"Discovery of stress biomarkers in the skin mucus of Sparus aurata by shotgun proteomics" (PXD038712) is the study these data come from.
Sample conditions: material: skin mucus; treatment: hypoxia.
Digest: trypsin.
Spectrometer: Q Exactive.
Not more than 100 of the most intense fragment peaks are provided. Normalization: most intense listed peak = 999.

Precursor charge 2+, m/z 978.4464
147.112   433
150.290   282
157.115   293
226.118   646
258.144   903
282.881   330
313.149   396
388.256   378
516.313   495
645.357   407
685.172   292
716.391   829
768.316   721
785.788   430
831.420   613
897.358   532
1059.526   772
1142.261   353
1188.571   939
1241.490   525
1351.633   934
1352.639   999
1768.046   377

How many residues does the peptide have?
It has 16 residues.

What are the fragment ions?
{"y11 13C": 1352.64, "y10": 1188.57, "y11": 1351.63, "y2-NH3": 258.14, "y6": 716.39, "y9": 1059.53, "b6": 768.32, "y7": 831.42, "b7": 897.36, "y4": 516.31, "y1": 147.11, "y5": 645.36, "y3": 388.26}

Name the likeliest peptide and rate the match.
* (-17.03)-QYSDKYEEVDAEQLQK	near certain, 99%

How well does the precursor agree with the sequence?
Calculation gives m/z 978.4471, hence an error of -0.7 ppm.